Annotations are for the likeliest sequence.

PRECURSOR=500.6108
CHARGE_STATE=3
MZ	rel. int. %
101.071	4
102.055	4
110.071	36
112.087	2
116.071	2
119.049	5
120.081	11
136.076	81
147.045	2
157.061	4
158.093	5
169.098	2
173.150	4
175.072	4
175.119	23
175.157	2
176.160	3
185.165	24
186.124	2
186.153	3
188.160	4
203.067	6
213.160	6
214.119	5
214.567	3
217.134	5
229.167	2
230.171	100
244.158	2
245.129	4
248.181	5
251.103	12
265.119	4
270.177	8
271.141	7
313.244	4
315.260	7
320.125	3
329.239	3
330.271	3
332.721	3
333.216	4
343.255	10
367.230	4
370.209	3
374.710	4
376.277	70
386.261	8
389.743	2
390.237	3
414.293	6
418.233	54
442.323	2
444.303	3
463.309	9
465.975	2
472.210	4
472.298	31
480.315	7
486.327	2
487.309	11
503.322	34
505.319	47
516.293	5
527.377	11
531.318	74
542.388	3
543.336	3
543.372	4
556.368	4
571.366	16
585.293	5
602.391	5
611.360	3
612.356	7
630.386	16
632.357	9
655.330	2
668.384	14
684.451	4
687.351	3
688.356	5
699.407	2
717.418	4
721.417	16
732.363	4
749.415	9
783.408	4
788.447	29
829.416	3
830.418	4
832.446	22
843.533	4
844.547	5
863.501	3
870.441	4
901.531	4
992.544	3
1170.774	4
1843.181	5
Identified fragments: 376.277: y1, 505.319: y2, 668.384: y3, 783.408: y4, 870.441: y5, 418.233: b2, 531.318: b3, 630.386: b4, 717.418: b5, 832.446: b6, 487.309: y2-H2O, 244.158: y2-H2O²⁺, 699.407: b5-H2O, 333.216: a1, 390.237: a2, 503.322: a3, 602.391: a4, 175.072: SD-CO internal, 185.165: IV-CO internal, 203.067: SD internal, 213.160: IV internal, 102.055: imm(E), 136.076: imm(Y), 230.171: tag ion
Sequence: (tmt)-MGIVSDYEK(tmt) - 0.99
Mods: a TMT 6/10/11-plex tag on the N-terminus and a TMT 6/10/11-plex tag on K9
Theoretical neutral mass: 1498.8107 Da
Matched intensity: 56%
Bonds covered: 7 of 8
From protein: Ubiquitin-like modifier-activating enzyme 5 (UBA5, Q9GZZ9)
Measured neutral mass: 1498.811 Da

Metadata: Taxon: Homo sapiens. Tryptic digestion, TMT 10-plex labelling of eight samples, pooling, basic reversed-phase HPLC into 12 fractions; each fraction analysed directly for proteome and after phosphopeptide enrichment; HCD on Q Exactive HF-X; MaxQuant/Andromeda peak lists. Sample details: strain: iPSC line with NKX2-1 GFP and SFTPC tdTomato reporters; material: iPSC-derived alveolar epithelial type 2 cells; genotype: doxycycline-inducible KRAS G12D in AAVS1; extract: whole proteome; tmt mix: doxycycline vs vehicle. Digestion was done with trypsin. The mass spectrometer used for acquisition was Q Exactive HF-X. Fragment peaks have been charge-reduced to 1+ wherever their charge could be determined.